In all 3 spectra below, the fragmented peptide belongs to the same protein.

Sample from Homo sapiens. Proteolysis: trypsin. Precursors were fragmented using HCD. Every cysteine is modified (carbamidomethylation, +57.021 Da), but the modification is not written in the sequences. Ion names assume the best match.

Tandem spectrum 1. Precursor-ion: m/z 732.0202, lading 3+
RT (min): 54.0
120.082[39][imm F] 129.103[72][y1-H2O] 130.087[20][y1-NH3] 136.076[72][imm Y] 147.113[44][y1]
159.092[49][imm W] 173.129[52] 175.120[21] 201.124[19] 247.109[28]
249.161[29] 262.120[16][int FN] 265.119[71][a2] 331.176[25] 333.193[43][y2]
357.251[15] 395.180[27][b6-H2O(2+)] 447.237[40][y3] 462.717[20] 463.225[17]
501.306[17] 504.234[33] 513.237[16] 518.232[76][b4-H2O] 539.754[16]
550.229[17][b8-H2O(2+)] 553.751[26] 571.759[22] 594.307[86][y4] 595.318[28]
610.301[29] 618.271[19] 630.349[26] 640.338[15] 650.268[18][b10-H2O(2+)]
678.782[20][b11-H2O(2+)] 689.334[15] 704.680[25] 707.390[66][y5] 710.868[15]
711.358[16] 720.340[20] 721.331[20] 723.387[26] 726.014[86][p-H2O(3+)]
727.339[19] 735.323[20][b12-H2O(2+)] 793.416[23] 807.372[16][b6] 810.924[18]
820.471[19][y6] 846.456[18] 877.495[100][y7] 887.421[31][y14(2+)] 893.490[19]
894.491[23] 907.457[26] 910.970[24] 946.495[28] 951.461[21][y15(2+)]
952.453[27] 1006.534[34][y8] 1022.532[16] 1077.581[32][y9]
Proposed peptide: EYKDRDYM[+15.9949]AEGLIFNWK (confidence 99%)

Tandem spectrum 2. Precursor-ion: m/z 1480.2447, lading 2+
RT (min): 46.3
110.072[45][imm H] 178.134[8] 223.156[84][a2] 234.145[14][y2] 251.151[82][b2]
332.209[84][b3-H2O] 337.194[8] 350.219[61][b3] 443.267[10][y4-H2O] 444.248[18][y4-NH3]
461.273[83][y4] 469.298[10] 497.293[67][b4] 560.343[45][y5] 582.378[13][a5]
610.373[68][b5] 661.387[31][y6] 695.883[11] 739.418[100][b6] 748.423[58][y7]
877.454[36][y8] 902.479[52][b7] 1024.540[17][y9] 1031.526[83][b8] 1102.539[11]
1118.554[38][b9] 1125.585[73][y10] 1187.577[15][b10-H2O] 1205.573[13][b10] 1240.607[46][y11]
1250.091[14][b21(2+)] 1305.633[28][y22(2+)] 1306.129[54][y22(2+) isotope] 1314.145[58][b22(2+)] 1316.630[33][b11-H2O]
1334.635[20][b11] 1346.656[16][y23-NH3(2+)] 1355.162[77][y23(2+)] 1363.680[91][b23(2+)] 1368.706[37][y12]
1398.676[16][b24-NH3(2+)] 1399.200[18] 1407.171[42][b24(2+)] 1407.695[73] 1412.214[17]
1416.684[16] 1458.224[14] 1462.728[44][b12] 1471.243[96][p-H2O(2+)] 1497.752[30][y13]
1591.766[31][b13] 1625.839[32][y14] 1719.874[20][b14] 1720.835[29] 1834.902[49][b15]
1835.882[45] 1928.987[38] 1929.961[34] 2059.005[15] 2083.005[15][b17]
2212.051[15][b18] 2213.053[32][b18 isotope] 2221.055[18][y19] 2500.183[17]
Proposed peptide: HIVFLEYESSEKEKDTFESTVQVSK (confidence 99%)

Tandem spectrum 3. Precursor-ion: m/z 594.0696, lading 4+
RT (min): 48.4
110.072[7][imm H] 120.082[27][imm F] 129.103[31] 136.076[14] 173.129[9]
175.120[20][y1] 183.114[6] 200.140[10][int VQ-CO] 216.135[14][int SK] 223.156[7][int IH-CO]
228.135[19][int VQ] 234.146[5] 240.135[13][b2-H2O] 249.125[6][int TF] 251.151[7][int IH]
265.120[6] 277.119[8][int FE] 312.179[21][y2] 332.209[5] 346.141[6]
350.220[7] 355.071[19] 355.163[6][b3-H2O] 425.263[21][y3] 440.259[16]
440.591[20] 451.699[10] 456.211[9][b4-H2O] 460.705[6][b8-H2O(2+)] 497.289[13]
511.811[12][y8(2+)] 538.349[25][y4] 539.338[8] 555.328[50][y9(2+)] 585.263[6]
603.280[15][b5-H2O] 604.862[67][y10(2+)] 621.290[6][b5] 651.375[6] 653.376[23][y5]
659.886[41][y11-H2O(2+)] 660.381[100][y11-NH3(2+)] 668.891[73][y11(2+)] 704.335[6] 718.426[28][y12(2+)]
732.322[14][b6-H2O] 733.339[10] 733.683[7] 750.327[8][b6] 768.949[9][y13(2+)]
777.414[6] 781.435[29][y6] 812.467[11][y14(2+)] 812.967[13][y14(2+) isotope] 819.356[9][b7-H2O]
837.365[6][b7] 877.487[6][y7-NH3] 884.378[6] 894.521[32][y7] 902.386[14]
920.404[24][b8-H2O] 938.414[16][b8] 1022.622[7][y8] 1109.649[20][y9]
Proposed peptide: EKDTFESTVQVSKLQDLIHR (confidence 99%)

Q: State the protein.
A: Phosphatidylinositol-3,5-bisphosphate 3-phosphatase MTMR14 (MTMR14, Q8NCE2).

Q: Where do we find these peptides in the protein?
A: HIVFLEYESSEKEKDTFESTVQVSK (88-112), EKDTFESTVQVSKLQDLIHR (100-119), EYKDRDYMAEGLIFNWK (257-273).

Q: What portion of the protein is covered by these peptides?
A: Of the 650 residues in the protein, the peptides cover 49, or 8%.